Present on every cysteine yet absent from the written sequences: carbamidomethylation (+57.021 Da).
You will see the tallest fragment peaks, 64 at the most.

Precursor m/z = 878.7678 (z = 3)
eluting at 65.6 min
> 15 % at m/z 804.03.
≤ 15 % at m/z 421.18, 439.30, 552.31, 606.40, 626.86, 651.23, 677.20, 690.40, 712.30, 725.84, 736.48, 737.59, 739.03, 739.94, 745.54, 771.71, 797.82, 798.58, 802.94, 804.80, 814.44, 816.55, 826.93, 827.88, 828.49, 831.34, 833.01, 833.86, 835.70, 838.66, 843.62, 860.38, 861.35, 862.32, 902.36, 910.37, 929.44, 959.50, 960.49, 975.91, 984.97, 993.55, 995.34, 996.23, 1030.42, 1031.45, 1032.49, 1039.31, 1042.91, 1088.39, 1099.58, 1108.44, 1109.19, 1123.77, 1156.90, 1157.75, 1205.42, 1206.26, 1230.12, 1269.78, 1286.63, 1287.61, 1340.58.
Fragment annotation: y7 831.34 | y10 +AGA 1030.42 | y13 +GAQ 1286.63 | y14++ +H 712.30 | y16++ +LQ 833.01 | y19++ +PLD 995.34 | y22++ +PPQ 1156.90 | y22+++ 771.71 | y23++ +P 1205.42 | y23+++ 804.03 | b16++ 802.94 | y9 or b20++ 959.50 | y10 13C 1031.45
Peptide: PGAPPPQPLDLQHGAQAGANTRPCPS
Conf.: 0.99
PTMs: only the fixed ones
Formula: C112H176N36O36S
Monoisotopic mass: 2633.2769 Da
Precursor mass error: +1.8 ppm
Share of listed intensity explained: 45%
Bond coverage: 8 of 25
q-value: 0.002
Protein match: Basement membrane-specific heparan sulfate proteoglycan core protein (A0A8C0RWF7)
Order taken from the database: P1-A3, P5-Q7, P8-D10, L11-Q12, G14-Q16, A17-A19, N20-S26

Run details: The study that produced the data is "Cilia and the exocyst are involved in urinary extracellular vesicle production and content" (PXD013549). Taxonomy: Canis lupus familiaris. Recorded for this sample: strain: MDCK; material: extracellular vesicles from conditioned medium; medium: MEM with 5% exosome-depleted FBS; extract: ultracentrifugation pellet, tryptic digest. The sample was digested using trypsin. The mass spectrometer was LTQ Orbitrap Elite. Low-resolution MS/MS; allow 0.5 m/z on fragment masses.